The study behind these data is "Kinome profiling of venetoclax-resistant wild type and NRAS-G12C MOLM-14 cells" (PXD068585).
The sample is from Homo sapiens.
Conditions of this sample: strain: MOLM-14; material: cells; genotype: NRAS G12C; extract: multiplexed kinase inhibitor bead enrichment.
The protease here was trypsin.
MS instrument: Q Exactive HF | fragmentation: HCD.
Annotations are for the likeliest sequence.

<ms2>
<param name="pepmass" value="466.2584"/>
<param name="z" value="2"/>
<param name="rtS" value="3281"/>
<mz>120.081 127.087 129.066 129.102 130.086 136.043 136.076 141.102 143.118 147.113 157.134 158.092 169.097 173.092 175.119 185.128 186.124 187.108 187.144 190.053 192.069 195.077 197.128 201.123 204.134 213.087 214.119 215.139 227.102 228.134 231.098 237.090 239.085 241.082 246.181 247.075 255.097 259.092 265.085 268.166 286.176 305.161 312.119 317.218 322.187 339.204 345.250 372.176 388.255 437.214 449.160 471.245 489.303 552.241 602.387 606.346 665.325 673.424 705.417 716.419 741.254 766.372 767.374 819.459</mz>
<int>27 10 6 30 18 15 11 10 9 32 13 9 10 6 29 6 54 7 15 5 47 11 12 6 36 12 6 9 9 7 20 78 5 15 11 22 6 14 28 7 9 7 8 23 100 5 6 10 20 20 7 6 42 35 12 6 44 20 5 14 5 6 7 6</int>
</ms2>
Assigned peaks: 147.113 (y1); 204.134 (y2); 317.218 (y3); 388.255 (y4); 489.303 (y5); 602.387 (y6); 673.424 (y7); 259.092 (b2); 129.102 (y1-H2O); 130.086 (y1-NH3); 186.124 (y2-H2O); 187.108 (y2-NH3); 241.082 (b2-H2O); 312.119 (b3-H2O); 231.098 (a2); 268.166 (internal-ALT-H2O); 286.176 (internal-ALT)
ID: EEALTALGK
Est. probability: 99%
Formula: C40H70N10O15; Calculated monoisotopic mass: 930.5022 Da; Explained intensity: 33%; Backbone bonds with an ion: 7 of 8; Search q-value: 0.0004; Protein match: Polyamine deacetylase HDAC10 (HDAC10, Q969S8); Location: 454-462; Observed mass: 930.502 Da